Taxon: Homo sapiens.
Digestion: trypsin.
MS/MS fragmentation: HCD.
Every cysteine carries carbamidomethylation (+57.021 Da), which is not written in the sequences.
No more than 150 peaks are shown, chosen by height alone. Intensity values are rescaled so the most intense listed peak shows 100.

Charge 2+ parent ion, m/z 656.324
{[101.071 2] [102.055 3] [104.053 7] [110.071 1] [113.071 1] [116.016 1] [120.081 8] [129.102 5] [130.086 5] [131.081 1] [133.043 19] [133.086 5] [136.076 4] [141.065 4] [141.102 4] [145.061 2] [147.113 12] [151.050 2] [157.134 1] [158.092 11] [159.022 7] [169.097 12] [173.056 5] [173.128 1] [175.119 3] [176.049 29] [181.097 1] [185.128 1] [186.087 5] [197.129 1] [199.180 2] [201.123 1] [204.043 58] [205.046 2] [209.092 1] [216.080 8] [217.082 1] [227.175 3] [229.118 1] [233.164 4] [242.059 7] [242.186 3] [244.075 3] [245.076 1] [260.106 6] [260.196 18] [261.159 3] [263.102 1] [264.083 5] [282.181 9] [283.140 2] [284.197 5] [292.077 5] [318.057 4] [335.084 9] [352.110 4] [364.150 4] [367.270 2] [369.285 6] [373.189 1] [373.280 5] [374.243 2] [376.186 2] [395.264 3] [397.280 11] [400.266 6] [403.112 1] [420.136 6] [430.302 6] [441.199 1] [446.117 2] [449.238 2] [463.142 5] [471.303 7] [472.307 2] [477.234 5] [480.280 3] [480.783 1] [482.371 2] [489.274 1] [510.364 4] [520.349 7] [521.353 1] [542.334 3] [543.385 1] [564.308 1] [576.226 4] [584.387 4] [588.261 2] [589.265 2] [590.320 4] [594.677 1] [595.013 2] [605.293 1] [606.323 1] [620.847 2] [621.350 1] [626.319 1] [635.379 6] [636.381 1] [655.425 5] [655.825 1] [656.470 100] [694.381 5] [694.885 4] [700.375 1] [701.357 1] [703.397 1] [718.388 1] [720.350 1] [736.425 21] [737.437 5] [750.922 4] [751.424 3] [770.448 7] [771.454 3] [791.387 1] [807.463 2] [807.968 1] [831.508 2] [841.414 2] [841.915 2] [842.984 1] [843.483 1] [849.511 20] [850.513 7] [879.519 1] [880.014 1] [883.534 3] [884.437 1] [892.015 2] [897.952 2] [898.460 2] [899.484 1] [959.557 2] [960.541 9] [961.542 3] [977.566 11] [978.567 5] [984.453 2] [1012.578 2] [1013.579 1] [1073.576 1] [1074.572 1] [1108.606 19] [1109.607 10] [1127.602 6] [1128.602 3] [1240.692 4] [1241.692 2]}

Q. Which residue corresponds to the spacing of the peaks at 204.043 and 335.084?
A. Observed difference: 131.041. Matching residue: methionine (M). Residue mass: 131.040.

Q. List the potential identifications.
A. {"[+43.0058]-CMQLTDFILK": 0.99}

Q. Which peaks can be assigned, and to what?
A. 101.071 (immonium Q), 104.053 (immonium M), 120.081 (immonium F), 129.102 (y1-H2O), 130.086 (y1-NH3), 133.043 (immonium C(cam)), 147.113 (y1), 176.049 (a1), 199.180 (IL-CO internal), 204.043 (b1), 205.046 (b1 13C), 217.082 (TD internal), 227.175 (IL internal), 233.164 (FI-CO internal), 242.186 (y2-H2O), 260.106 (MQ internal), 260.196 (y2), 261.159 (FI internal), 263.102 (DF internal), 335.084 (b2), 364.150 (TDF internal), 373.189 (MQL internal), 373.280 (y3), 374.243 (FIL internal), 376.186 (DFI internal), 446.117 (b3-NH3), 463.142 (b3), 477.234 (LTDF internal), 480.280 (y8-H2O 2+), 480.783 (y8-H2O 2+ 13C), 489.274 (DFIL internal), 520.349 (y4), 521.353 (y4 13C), 576.226 (b4), 635.379 (y5), 636.381 (y5 13C), 736.425 (y6), 849.511 (y7), 850.513 (y7 13C), 959.557 (y8-H2O), 960.541 (y8-NH3), 961.542 (y8-NH3 13C), 977.566 (y8), 978.567 (y8 13C), 1108.606 (y9), 1109.607 (y9 13C)